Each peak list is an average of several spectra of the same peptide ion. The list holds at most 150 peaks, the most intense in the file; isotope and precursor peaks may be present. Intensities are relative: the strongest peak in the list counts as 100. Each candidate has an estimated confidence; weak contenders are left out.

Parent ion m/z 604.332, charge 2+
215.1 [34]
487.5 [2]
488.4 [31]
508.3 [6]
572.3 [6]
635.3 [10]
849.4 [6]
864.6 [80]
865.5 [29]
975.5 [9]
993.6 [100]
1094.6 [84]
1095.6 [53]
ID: ITEYNVELVK (0.99)
Modified residues: none
Formula: C55H90N12O18
Calculated mass: 1206.6496 Da
Intensity explained: 95%
Source protein: 2-isopropylmalate synthase (leuA, P09151)
Protein's organism: Escherichia coli
Marked peaks: b2 at 215.1, y4 at 488.4, b7 at 849.4, y7 at 864.6, y7 M+1 at 865.5, y8-H2O at 975.5, y8 at 993.6, y9 at 1094.6, y9 M+1 at 1095.6

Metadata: Material from Escherichia coli was analysed. Ion dissociation was performed by HCD. Fragment m/z values are accurate only to about 0.5.